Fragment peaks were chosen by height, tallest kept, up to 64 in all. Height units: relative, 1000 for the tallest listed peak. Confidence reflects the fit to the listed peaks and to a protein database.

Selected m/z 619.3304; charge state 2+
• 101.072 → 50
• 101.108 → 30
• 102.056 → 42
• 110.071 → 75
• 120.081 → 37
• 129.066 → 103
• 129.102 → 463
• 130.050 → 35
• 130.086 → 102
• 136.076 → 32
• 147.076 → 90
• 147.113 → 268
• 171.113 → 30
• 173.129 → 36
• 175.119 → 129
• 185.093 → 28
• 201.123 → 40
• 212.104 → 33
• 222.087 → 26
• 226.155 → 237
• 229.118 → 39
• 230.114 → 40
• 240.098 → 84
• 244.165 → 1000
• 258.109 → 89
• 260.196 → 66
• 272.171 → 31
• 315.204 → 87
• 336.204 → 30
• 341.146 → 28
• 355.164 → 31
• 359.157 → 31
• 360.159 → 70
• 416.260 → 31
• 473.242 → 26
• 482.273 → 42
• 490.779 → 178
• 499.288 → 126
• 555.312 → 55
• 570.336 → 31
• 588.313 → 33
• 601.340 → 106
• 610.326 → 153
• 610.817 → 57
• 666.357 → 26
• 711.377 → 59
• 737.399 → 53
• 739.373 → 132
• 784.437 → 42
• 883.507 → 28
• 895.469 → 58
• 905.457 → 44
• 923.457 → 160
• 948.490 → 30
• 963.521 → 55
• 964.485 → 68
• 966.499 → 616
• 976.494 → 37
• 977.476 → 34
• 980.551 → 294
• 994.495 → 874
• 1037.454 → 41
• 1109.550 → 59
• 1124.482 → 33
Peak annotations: 147.113 is y1 | 244.165 is y2 | 315.204 is y3 | 499.288 is y5 | 784.437 is y7 | 883.507 is y8 | 980.551 is y9 | 490.779 is y9++ | 130.050 is b1 | 258.109 is b2 | 355.164 is b3 | 610.326 is b5 | 739.373 is b6 | 923.457 is b8 | 994.495 is b9 | 129.102 is y1-H2O | 130.086 is y1-NH3 | 226.155 is y2-H2O | 963.521 is y9-NH3 | 482.273 is y9-NH3++ | 240.098 is b2-H2O | 905.457 is b8-H2O | 976.494 is b9-H2O | 977.476 is b9-NH3 | 102.056 is a1 | 230.114 is a2 | 711.377 is a6 | 895.469 is a8 | 966.499 is a9 | 610.817 is parent-NH3++ | 185.093 is internal PS | 666.357 is internal PVREPS | 101.072 is imm Q | 101.108 is imm K
First choice: (+27.99)-TQPVREPSAPK, fairly high
Modified residues: formylation on the N-terminus | Calculated mass: 1236.6463 Da | Error: -0.0 ppm | Bond coverage: 9 of 10 | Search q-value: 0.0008 | Protein: Neural cell adhesion molecule 1 (Ncam1, P13595) | Neutral mass: 1236.646 Da | Residues whose order the peaks leave open: P7-S8

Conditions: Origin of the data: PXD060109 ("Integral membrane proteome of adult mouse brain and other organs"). The sample analysed here came from Mus musculus. Conditions of this sample: genotype: wild type; material: forebrain; extract: integral membrane fraction (carbonate-extracted); time: adult. Proteins were cut into peptides with trypsin.